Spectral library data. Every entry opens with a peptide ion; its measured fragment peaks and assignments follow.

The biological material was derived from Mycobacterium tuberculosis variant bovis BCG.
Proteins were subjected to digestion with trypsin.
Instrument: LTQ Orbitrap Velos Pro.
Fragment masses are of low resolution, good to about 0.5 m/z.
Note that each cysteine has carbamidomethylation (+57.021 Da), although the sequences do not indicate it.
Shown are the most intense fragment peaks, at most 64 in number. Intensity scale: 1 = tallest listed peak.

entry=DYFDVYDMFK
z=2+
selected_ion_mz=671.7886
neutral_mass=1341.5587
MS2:
251.10: 0.362 a2
279.10: 0.214 b2
294.15: 0.041 y2
378.29: 0.021
380.25: 0.031
381.25: 0.063
408.28: 0.024
425.33: 0.066 y3
426.22: 0.129 b3
493.32: 0.021
512.40: 0.030
523.34: 0.054
532.87: 0.174 y8 2+
540.29: 0.258 y4
541.25: 0.211 b4
566.76: 0.051
594.30: 0.029
604.54: 0.022
605.44: 0.037
612.33: 0.098 a5
613.47: 0.030
614.52: 0.035 y9 2+
622.16: 0.101 b5-H2O
623.12: 0.030 b5-H2O isotope
627.48: 0.032
635.53: 0.023
636.72: 0.024
640.29: 0.558 b5
641.36: 0.051 b5 isotope
649.53: 0.029
653.58: 0.082
654.49: 0.070
655.50: 0.026
656.30: 0.028
657.31: 0.151
661.77: 0.023
662.64: 0.119 precursor-H2O 2+
663.44: 0.031
703.39: 0.973 y5
704.37: 0.168 y5 isotope
751.33: 0.033
785.38: 0.027
802.45: 0.290 y6
803.42: 0.212 b6
804.41: 0.029 b6 isotope
829.51: 0.055
830.61: 0.034
843.18: 0.022
849.61: 0.055
851.63: 0.023
880.60: 0.024
885.09: 0.022
906.27: 0.067
907.16: 0.169
908.03: 0.024
917.45: 0.805 y7
918.45: 0.228 b7
1046.58: 0.021 y8-H2O
1049.38: 0.065 b8
1064.55: 1.000 y8
1065.53: 0.294 y8 isotope
1178.53: 0.023 b9-H2O
1196.51: 0.113 b9
1197.49: 0.051 b9 isotope
END
Chance of being right: 99%

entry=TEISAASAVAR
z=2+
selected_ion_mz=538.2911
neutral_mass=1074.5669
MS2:
192.15: 0.046
203.07: 0.130 a2
215.13: 0.047
231.07: 0.448 b2
246.21: 0.062 y2
283.06: 0.070
303.13: 0.116
344.21: 0.234 b3
345.24: 0.133 y3
371.20: 0.080
413.37: 0.053 b4-H2O
416.29: 0.169 y4
423.27: 0.179 y9 2+
424.30: 0.076
431.23: 0.093 b4
458.20: 0.058
466.64: 0.071
468.34: 0.065
474.31: 0.063 a5
475.20: 0.214
476.19: 0.073
484.23: 0.192 b5-H2O
486.43: 0.099
487.61: 0.173
488.50: 0.053
502.22: 0.240 b5
503.32: 0.414 y5
504.38: 0.058 y5 isotope
505.21: 0.183
510.19: 0.044
515.56: 0.079
516.42: 0.081
519.50: 0.173
520.38: 0.260
521.21: 0.217
525.91: 0.060
528.61: 0.557
529.38: 0.506
555.28: 0.081 b6-H2O
573.37: 0.151 b6
574.38: 0.632 y6
586.37: 0.058
588.39: 0.194
589.38: 0.152
599.38: 0.310
600.40: 0.150
624.19: 0.041
642.35: 0.055 b7-H2O
645.41: 0.320 y7
660.40: 0.087 b7
713.38: 0.052 b8-H2O
714.42: 0.053 y8-H2O
731.36: 0.053 b8
732.43: 0.994 y8
733.44: 0.086 y8 isotope
771.44: 0.300
772.44: 0.164
773.49: 0.044
812.47: 0.041 b9-H2O
830.55: 0.104 b9
845.50: 1.000 y9
846.45: 0.098 y9 isotope
859.52: 0.182
860.52: 0.156
END
Chance of being right: 99%

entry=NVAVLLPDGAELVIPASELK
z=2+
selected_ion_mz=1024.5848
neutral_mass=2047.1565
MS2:
384.46: 0.047
452.35: 0.037
480.29: 0.072 b5-NH3
497.36: 0.117 b5
511.31: 0.033
565.32: 0.045
582.57: 0.048 a6
592.66: 0.037
593.44: 0.097 b6-NH3
594.46: 0.037 b6-NH3 isotope
610.39: 0.247 b6
611.40: 0.081 b6 isotope
626.52: 0.027
644.42: 0.601 y6
645.47: 0.133 y6 isotope
665.80: 0.039
757.51: 0.333 y7
758.56: 0.094 y7 isotope
776.96: 0.045
782.26: 0.028
797.98: 0.035
807.55: 0.028
856.63: 0.068 y8
857.73: 0.051
868.69: 0.030
882.69: 0.033 y17 2+
888.58: 0.056
905.10: 0.031
909.98: 0.034
918.23: 0.092 y18 2+
927.69: 0.036
950.68: 0.045 b10
951.80: 0.044
969.67: 0.061 y9
970.77: 0.030 y9 isotope
975.11: 0.035
1000.28: 0.033
1003.02: 0.104
1006.47: 0.155
1007.58: 0.065
1008.81: 0.066
1079.70: 0.044 b11
1098.89: 0.065
1099.81: 0.028
1175.65: 0.030 b12-NH3
1192.54: 0.102 b12
1193.68: 0.056 b12 isotope
1227.80: 0.052
1274.84: 0.034 b13-NH3
1291.74: 0.218 b13
1292.91: 0.167 b13 isotope
1325.21: 0.030
1387.36: 0.035
1387.97: 0.027 b14-NH3
1404.86: 0.465 b14
1405.91: 0.196 b14 isotope
1406.85: 0.038
1438.83: 1.000 y14
1439.86: 0.812 y14 isotope
1440.92: 0.131
1552.01: 0.074 y15
1553.02: 0.079 y15 isotope
1665.15: 0.084 y16
1666.22: 0.061 y16 isotope
END
Chance of being right: 99%

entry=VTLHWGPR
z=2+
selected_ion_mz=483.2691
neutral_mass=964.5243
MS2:
173.14: 0.058 a2
175.13: 0.036 y1
183.15: 0.041 b2-H2O
201.09: 0.081 b2
209.03: 0.087
251.16: 0.100
272.18: 0.090 y2
296.15: 0.098 b3-H2O
324.25: 0.046
326.74: 0.485 y5 2+
329.23: 0.435 y3
330.19: 0.066
362.10: 0.039
363.24: 0.045
373.63: 0.041
383.33: 0.667 y6 2+
405.34: 0.035
411.41: 0.039
422.43: 0.034
423.31: 0.162 a4
424.56: 0.066
433.85: 0.569 y7 2+
437.29: 0.042
438.59: 0.114
439.24: 0.104
440.63: 0.036
451.27: 0.344 b4
452.36: 0.118 b4 isotope
454.33: 0.069
459.49: 0.224
460.43: 0.051
461.44: 0.104
462.64: 0.067
464.29: 0.059
465.40: 0.138
466.31: 0.068
467.45: 0.050
471.40: 0.309
472.08: 0.092
473.44: 0.118
474.44: 0.917 precursor-H2O 2+
475.34: 0.043
506.01: 0.076
515.30: 1.000 y4
516.29: 0.206 y4 isotope
538.39: 0.036
562.60: 0.140
609.59: 0.167
610.52: 0.051
611.92: 0.053
620.00: 0.579
620.99: 0.079
623.63: 0.049
636.51: 0.039
637.39: 0.244 b5
638.35: 0.124 b5 isotope
650.01: 0.036
652.39: 0.570 y5
653.46: 0.201 y5 isotope
694.42: 0.074 b6
695.39: 0.040 b6 isotope
722.39: 0.042
765.47: 0.384 y6
766.47: 0.156 y6 isotope
END
Chance of being right: 99%